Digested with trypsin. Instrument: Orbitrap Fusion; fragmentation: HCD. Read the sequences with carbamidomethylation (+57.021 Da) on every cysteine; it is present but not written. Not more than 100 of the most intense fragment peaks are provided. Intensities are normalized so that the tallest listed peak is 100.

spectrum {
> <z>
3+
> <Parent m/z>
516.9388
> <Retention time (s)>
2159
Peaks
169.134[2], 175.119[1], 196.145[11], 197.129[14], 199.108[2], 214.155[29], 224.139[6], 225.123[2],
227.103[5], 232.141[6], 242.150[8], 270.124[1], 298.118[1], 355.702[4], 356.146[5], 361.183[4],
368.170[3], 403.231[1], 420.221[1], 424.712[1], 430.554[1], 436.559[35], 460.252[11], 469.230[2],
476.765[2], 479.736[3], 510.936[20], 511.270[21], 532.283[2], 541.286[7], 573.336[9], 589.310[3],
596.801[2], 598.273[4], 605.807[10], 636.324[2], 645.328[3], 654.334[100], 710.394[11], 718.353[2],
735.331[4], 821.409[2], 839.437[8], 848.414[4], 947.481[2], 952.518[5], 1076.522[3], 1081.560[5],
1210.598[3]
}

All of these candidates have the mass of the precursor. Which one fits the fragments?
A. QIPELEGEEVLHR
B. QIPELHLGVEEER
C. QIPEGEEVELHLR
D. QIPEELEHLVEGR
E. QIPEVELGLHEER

D, namely QIPEELEHLVEGR. b and y ion matches: 9 for A, 7 for B, 7 for C, 17 for D and 7 for E.

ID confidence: very strong
Labelled peaks: y1 = 175.119; int(PE-CO) = 199.108; a2 = 214.155; b2-H2O = 224.139; b2-NH3 = 225.123; int(PE) = 227.103; y2 = 232.141; b2 = 242.150; y6 2+ = 355.702; int(PEE) = 356.146; y3 = 361.183; y7 2+ = 420.221; y11 3+ = 436.559; y4 = 460.252; int(IPEE) = 469.230; y8 2+ = 476.765; b8-H2O 2+ = 479.736; p-H2O 3+ = 510.936; p-H2O 3+ isotope = 511.270; y9-H2O 2+ = 532.283; y9 2+ = 541.286; y5 = 573.336; y10-H2O 2+ = 596.801; int(PEELE) = 598.273; y10 2+ = 605.807; y11-H2O 2+ = 645.328; y11 2+ = 654.334; y6 = 710.394; int(PEELEH) = 735.331; b7-H2O = 821.409; y7 = 839.437; y8 = 952.518; y9 = 1081.560; y10 = 1210.598